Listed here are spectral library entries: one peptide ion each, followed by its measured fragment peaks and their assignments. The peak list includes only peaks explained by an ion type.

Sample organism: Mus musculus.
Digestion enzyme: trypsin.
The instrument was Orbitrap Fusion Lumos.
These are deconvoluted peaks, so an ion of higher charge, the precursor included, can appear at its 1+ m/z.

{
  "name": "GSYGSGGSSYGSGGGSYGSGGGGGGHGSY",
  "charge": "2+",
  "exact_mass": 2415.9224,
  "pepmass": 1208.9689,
  "masses": [1514.589, 949.377, 1370.535, 805.324, 1112.441, 1313.519, 1457.567, 892.354, 1677.649, 1764.684, 1256.495, 748.299, 1496.571, 931.369, 635.246, 691.281, 463.195, 1439.556, 1352.522, 722.274, 634.260, 566.225, 1200.471, 548.214, 308.125, 874.343, 434.169, 491.190, 520.217, 1851.724, 1908.732],
  "heights": [100, 72, 62, 42, 40, 33, 31, 31, 29, 26, 23, 20, 19, 16, 15, 14, 14, 12, 12, 12, 12, 11, 11, 10, 10, 9, 9, 9, 8, 8, 8],
  "annotation": ["y19", "y12", "y17", "y10", "y13", "y16", "y18", "y11", "y20", "y21", "y15", "y9", "y19-H2O", "y12-H2O", "b8-H2O", "y8", "y4", "y18-H2O", "y17-H2O", "b9-H2O", "y7", "b7", "prec-NH3^2", "b7-H2O", "b3", "y11-H2O", "b5-H2O", "b6-H2O", "y5", "y22", "y23"]
}
Estimated confidence: 0.99

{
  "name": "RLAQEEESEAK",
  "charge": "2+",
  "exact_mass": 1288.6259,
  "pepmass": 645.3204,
  "masses": [1072.497, 1143.536, 218.150, 147.113, 1044.501, 856.420, 129.102, 636.811, 943.456, 727.378, 1115.539, 130.086, 636.317, 598.337, 434.227, 828.424, 925.440, 217.084, 329.183, 915.453],
  "heights": [100, 52, 46, 44, 36, 34, 34, 25, 25, 19, 19, 19, 15, 15, 15, 10, 10, 8, 8, 7],
  "annotation": ["b9", "b10", "y2", "y1", "a9", "b7", "y1-H2O", "prec-NH3^2", "b8", "b6", "y10-H2O", "y1-NH3", "prec-H2O^2", "b5", "y4", "a7", "b8-H2O", "int ES", "y3-H2O", "a8"]
}
Estimated confidence: 0.99